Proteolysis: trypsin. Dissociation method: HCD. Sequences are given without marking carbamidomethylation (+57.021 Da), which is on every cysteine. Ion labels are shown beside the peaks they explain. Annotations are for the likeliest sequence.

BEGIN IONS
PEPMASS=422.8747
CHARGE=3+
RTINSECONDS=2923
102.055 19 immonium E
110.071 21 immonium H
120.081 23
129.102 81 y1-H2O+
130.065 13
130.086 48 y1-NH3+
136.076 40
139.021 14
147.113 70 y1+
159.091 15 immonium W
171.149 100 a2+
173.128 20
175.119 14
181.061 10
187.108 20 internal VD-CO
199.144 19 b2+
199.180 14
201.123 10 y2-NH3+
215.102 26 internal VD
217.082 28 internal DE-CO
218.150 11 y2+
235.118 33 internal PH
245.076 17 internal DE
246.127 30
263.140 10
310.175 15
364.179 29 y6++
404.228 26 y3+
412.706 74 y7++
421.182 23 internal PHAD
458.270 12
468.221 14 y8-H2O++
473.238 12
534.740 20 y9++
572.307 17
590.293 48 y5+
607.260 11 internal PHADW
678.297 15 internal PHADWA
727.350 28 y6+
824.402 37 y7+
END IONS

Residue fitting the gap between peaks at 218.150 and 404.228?
Between the peaks lies a gap of 186.078, matching tryptophan (W), for which the residue mass is 186.079.

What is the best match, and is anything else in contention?
VVDEPHADWAK
ID confidence: very strong

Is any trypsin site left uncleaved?
The peptide contains none.

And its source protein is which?
Synapsin-2 (SYN2, Q92777), residues 118 to 128.

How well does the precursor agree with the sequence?
theoretical_mz=422.8753; error=-1.4 ppm.